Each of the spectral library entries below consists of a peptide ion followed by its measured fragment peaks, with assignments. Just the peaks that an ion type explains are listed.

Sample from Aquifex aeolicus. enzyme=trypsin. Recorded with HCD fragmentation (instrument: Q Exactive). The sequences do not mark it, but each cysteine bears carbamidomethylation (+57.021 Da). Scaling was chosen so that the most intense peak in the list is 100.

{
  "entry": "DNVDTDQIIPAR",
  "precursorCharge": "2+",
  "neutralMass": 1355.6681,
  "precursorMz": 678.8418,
  "data": {"175.119": [20, "y1"], "202.082": [7, "a2"], "212.067": [7, "b2-H2O"], "213.050": [6, "b2-NH3"], "214.117": [3, "internal NV"], "215.102": [3, "internal VD"], "216.099": [4, "internal DQ-CO"], "230.077": [56, "b2"], "244.093": [4, "internal DQ"], "326.184": [5, "y3-NH3"], "329.146": [8, "b3"], "343.208": [100, "y3"], "427.145": [4, "b4-NH3"], "444.173": [4, "b4"], "456.293": [24, "y4"], "528.197": [4, "b5-NH3"], "569.379": [14, "y5"], "697.435": [16, "y6"], "771.286": [5, "b7-NH3"], "812.462": [20, "y7"], "901.386": [6, "b8"], "913.512": [24, "y8"], "1028.537": [55, "y9"], "1127.607": [10, "y10"]}
}
Confidence: 0.99

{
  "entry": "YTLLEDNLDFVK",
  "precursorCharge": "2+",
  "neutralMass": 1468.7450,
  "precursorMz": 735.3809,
  "data": {"187.144": [17, "internal TL-CO"], "197.129": [8, "internal TL-H2O"], "199.180": [27, "internal LL-CO"], "200.140": [7, "internal NL-CO"], "215.139": [25, "internal TL"], "225.123": [3, "internal LE-H2O"], "227.175": [13, "internal LL"], "228.134": [9, "internal NL"], "237.123": [56, "a2"], "243.134": [11, "internal LE"], "246.181": [9, "y2"], "247.107": [75, "b2-H2O"], "265.118": [46, "b2"], "328.223": [6, "internal TLL"], "343.162": [3, "internal DNL"], "356.215": [3, "internal LLE"], "360.192": [65, "b3-H2O"], "378.201": [14, "b3"], "393.249": [21, "y3"], "458.187": [5, "internal DNLD"], "472.204": [4, "internal LEDN"], "508.277": [18, "y4"], "717.389": [4, "y6-H2O"], "850.429": [42, "y7"], "961.462": [13, "y8-H2O"], "979.472": [100, "y8"], "1092.557": [81, "y9"], "1205.638": [54, "y10"], "1306.689": [12, "y11"]}
}
Confidence: 0.99

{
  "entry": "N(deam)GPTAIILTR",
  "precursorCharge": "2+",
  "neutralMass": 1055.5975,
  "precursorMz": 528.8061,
  "data": {"158.092": [4, "y1-NH3"], "175.119": [49, "y1"], "252.097": [4, "b3-H2O"], "252.134": [5, "internal PTA-H2O"], "259.141": [6, "y2-NH3"], "270.110": [7, "b3"], "270.144": [7, "internal PTA"], "276.166": [13, "y2"], "353.144": [14, "b4-H2O"], "371.156": [7, "b4"], "372.225": [5, "y3-NH3"], "385.251": [4, "y7-H2O^2"], "389.251": [28, "y3"], "424.183": [20, "b5-H2O"], "442.193": [12, "b5"], "442.781": [22, "y8^2"], "502.334": [71, "y4"], "615.418": [100, "y5"], "686.456": [77, "y6"], "769.495": [5, "y7-H2O"], "787.504": [53, "y7"], "884.551": [10, "y8"]}
}
Confidence: 0.98

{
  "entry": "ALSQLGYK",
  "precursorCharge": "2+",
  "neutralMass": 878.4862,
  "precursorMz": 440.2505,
  "data": {"157.134": [75, "a2"], "185.129": [15, "b2"], "310.177": [19, "y2"], "329.184": [4, "internal LSQ"], "367.199": [22, "y3"], "386.204": [4, "internal SQLG"], "480.282": [26, "y4"], "591.318": [6, "y5-NH3"], "608.335": [5, "y5"], "677.362": [5, "y6-H2O"], "695.372": [100, "y6"], "808.454": [7, "y7"]}
}
Confidence: 0.99

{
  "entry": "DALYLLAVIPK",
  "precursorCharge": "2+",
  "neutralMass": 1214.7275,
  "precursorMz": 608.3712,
  "data": {"157.133": [8, "internal AL-CO"], "159.076": [36, "a2"], "171.112": [10, "internal AV"], "183.149": [6, "internal IP-CO"], "185.128": [7, "internal AL"], "187.071": [63, "b2"], "199.179": [6, "internal LL-CO"], "211.144": [4, "internal IP"], "226.155": [18, "y2-H2O"], "227.140": [5, "y2-NH3"], "227.175": [5, "internal LL"], "244.165": [100, "y2"], "249.159": [30, "internal LY-CO"], "272.161": [12, "a3"], "277.154": [24, "internal LY"], "284.197": [17, "internal LAV"], "298.212": [10, "internal LLA"], "300.155": [61, "b3"], "357.249": [26, "y3"], "390.240": [10, "internal LYL"], "397.280": [30, "internal LLAV"], "456.319": [6, "y4"], "461.277": [15, "internal ALYL"], "463.219": [20, "b4"], "527.357": [20, "y5"], "576.308": [7, "b5"], "640.440": [35, "y6"], "732.435": [5, "a7"], "753.520": [58, "y7"], "760.421": [8, "b7"], "859.500": [5, "b8"], "916.590": [51, "y8"]}
}
Confidence: 0.99